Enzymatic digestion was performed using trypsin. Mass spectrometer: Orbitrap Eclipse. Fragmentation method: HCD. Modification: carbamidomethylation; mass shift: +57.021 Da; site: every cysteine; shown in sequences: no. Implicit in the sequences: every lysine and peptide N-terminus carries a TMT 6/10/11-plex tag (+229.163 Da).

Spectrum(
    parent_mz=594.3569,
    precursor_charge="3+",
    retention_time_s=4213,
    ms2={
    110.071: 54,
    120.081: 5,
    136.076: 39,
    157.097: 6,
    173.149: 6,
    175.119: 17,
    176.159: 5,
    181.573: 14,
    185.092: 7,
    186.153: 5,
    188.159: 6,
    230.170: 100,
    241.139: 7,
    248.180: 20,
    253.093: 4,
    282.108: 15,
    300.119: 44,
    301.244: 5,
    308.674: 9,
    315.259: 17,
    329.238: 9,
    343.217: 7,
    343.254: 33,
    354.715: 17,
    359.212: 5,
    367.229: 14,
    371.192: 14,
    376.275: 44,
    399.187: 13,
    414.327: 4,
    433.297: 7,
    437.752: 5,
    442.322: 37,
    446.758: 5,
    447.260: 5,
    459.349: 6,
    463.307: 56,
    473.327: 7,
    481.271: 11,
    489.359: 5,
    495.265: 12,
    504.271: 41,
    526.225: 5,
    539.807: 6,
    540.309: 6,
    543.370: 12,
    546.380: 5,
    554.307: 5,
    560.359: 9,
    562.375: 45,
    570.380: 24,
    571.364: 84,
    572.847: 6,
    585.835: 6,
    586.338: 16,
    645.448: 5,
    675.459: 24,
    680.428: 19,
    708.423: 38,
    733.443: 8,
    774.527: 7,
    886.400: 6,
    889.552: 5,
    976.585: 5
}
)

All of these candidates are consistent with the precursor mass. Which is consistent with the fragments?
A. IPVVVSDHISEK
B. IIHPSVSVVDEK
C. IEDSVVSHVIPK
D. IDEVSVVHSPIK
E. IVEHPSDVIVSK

Answer: E, IVEHPSDVIVSK. b and y ions with a match: 2 for A, 2 for B, 3 for C, 3 for D and 14 for E.

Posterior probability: 0.99
Ion assignments:
m/z 110.07: H immonium
m/z 157.10: PS-CO internal
m/z 185.09: PS internal
m/z 230.17: whole tag
m/z 282.11: PSD-H2O internal
m/z 300.12: PSD internal
m/z 315.26: a(1)
m/z 343.25: b(1)
m/z 354.72: b(4)^2+
m/z 376.28: y(1)
m/z 399.19: PSDV internal
m/z 414.33: a(2)
m/z 437.75: b(6)-H2O^2+
m/z 442.32: b(2)
m/z 446.76: b(6)^2+
m/z 447.26: b(6)^2+ isotope
m/z 463.31: y(2)
m/z 495.27: b(7)-H2O^2+
m/z 504.27: b(7)^2+
m/z 543.37: a(3)
m/z 562.38: y(3)
m/z 571.36: b(3)
m/z 675.46: y(4)
m/z 680.43: a(4)
m/z 708.42: b(4)
m/z 774.53: y(5)
m/z 889.55: y(6)
m/z 976.59: y(7)